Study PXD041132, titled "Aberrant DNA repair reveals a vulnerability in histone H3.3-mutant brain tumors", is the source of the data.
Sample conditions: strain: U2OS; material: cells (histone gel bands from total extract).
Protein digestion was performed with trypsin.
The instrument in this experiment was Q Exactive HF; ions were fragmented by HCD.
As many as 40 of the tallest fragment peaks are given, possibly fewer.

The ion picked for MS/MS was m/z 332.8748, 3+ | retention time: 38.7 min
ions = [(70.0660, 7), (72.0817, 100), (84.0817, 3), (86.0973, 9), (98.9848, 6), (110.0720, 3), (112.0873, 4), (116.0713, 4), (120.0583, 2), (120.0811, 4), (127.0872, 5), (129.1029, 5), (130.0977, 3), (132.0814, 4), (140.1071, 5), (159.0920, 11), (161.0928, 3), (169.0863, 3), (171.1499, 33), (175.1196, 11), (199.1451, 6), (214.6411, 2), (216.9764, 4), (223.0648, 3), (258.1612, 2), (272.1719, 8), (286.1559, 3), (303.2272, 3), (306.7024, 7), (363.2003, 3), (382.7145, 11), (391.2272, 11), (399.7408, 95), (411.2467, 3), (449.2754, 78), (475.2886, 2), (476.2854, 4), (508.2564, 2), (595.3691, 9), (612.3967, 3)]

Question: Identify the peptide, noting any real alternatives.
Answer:
1) VVWK[Propionyl]RPR	0.90

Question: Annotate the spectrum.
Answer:
72.0817 → Imm-V
399.7408 → y5²⁺
449.2754 → y6²⁺
171.1499 → a2
391.2272 → y5-NH3²⁺
159.0920 → Imm-W
175.1196 → y1
595.3691 → y4-NH3
272.1719 → y2
70.0660 → Imm-P
306.7024 → y4²⁺
199.1451 → b2
112.0873 → Imm-R-NH3
411.2467 → y3-NH3
612.3967 → y4
286.1559 → internal-VW
214.6411 → y3²⁺
258.1612 → internal-VW-CO

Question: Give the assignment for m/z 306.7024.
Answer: That's y4²⁺ at m/z 306.7024, in other words the last 4 residues (KRPR), charge 2+.

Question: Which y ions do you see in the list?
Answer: y1, y2, y3, y4, y5 and y6.

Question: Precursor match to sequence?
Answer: Calculated m/z 332.8749 implies an error of -0.3 ppm.

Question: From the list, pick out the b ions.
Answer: b2.